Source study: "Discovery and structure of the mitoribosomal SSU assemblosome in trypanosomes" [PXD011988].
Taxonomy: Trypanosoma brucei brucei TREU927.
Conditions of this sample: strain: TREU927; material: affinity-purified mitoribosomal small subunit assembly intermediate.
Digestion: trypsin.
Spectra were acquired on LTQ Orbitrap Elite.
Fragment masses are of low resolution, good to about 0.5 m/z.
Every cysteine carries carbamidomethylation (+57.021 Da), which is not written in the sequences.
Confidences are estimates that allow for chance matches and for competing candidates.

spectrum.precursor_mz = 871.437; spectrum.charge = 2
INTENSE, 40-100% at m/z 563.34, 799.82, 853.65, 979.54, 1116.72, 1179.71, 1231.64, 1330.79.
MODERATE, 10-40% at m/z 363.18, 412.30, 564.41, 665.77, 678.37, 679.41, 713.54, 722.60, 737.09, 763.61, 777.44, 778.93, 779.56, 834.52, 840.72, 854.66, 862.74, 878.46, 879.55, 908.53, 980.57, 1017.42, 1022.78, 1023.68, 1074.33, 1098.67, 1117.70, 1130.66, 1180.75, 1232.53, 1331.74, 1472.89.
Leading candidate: GQIIVDHTTVDAETSR (confidence 99%)
Modifications: none
Elemental formula: C72H120N22O28
Matched intensity: 68%
Backbone bonds with an ion: 11 of 15
Protein: Dehydrogenase-like protein (Tb03.27F10.410, Q57WY0)
Species: Trypanosoma brucei
Measured neutral mass: 1740.859 Da
Residues whose order the peaks leave open: G1-Q2, A12-E13, T14-R16
Peak annotations:
363.18 y3
563.34 y5
678.37 y6
777.44 y7
878.46 y8
979.54 y9
1116.72 y10
1231.64 y11
1330.79 y12
722.60 y13²⁺
778.93 y14²⁺
412.30 b4
763.61 b7
1179.71 b11
1098.67 y10-H2O
713.54 y13-H2O²⁺
862.74 prec-H2O²⁺
564.41 y5 isotope
679.41 y6 isotope
980.57 y9 isotope
1117.70 y10 isotope
1180.75 b11 isotope
1232.53 y11 isotope
1331.74 y12 isotope